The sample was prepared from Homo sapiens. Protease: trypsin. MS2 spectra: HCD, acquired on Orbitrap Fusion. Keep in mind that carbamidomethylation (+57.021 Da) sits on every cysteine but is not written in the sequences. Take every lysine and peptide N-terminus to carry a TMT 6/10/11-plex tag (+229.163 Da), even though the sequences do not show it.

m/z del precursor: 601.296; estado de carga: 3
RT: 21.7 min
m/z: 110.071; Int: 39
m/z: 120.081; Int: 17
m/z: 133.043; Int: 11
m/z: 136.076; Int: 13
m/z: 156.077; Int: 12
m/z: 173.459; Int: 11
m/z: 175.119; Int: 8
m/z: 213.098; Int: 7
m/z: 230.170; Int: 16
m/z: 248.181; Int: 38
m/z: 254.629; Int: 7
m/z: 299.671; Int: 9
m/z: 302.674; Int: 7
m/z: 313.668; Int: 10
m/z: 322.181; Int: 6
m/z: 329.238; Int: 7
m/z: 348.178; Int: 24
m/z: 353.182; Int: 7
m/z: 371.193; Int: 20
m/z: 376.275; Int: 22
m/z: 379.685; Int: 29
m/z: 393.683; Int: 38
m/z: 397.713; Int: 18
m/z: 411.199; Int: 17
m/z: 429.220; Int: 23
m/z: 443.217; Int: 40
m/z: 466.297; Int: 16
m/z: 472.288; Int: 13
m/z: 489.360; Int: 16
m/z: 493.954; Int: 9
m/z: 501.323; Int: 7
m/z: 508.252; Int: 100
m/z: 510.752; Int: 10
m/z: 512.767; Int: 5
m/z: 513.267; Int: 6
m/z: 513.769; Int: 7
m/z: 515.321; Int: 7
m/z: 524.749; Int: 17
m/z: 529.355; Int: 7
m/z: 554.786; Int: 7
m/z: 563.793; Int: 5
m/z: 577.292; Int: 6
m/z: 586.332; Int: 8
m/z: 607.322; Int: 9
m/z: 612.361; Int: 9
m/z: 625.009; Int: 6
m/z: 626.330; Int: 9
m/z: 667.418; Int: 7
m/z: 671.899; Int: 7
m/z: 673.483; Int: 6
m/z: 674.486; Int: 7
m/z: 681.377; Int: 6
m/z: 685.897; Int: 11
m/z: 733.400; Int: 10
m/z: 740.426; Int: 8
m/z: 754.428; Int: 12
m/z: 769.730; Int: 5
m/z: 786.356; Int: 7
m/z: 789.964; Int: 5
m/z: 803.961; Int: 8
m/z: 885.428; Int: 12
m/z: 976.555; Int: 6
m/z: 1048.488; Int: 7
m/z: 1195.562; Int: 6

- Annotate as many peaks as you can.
  y1 +H (156.077); y2 +G (213.098); y4 +PT (411.199); y5 +P (508.252); y5++ (254.629); y6 +V (607.322); b1 +V (329.238); b2 +H (466.297); b3 +C (626.330); b3++ (313.668); b4 +C (786.356); b4++ (393.683); b5 +V (885.428); b5++ (443.217); b6 +Y (1048.488); b6++ (524.749); b7 +F (1195.562); internal-PPTG (353.182); immonium H (110.071); immonium F (120.081); immonium C(cam) (133.043); immonium Y (136.076); tag ion (230.170)

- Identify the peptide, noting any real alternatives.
  VHCCVYFVPPTGH
Assignment confidence: 99%
Competing matches: n/a

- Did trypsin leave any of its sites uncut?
  None present.

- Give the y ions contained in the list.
  y1, y2, y4, y5 and y6.

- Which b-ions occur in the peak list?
  b1, b2, b3, b4, b5, b6 and b7.